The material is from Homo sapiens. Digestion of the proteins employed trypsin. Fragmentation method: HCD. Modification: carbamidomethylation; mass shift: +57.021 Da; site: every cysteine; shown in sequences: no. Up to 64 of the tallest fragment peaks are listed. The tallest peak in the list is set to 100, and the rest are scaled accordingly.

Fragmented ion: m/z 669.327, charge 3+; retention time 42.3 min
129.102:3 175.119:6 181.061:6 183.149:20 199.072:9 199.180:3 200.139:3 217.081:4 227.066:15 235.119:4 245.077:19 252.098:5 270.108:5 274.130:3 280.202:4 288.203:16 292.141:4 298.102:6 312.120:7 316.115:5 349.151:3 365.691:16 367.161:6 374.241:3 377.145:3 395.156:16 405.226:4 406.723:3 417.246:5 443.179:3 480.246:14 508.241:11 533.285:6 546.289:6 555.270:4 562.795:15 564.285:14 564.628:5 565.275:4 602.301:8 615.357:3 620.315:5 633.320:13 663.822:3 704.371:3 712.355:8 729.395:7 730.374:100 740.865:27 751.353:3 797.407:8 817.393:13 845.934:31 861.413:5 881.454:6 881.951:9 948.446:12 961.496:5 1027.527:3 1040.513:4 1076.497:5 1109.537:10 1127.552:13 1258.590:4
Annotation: y1 at 175.119; a2 at 217.081; b2-H2O at 227.066; int PH at 235.119; b2 at 245.077; y2 at 288.203; int GPH at 292.141; b3-H2O at 298.102; b3 at 316.115; y6++ at 365.691; b4-H2O at 395.156; int IGPH at 405.226; y3 at 417.246; int PSEQ(+0.98) at 443.179; b5-H2O at 508.241; y4 at 546.289; y5 at 633.320; y11++ at 663.822; y12++ at 712.355; y6 at 730.374; y13++ at 740.865; y14++ at 797.407; y15++ at 845.934; y7 at 861.413; y16++ at 881.454; y16++ iso1 at 881.951; y8 at 948.446; b10-H2O at 1040.513; y9 at 1076.497; b11-H2O at 1127.552; b12-H2O at 1258.590
Leading candidate: EDAPIGPHLQSMPSEQ(+0.98)IR
Conf.: confident, 99%
Alternative assignments: none found
Chemical formula: C85H136N24O30S
Calculated monoisotopic mass: 2004.9575 Da
Explained intensity: 65%
Cleavages seen: 15 of 17
Source protein: Eukaryotic translation initiation factor 3 subunit A (EIF3A, Q14152)
Protein positions: 503-520
Protein's organism: Homo sapiens
Observed mass: 2004.959 Da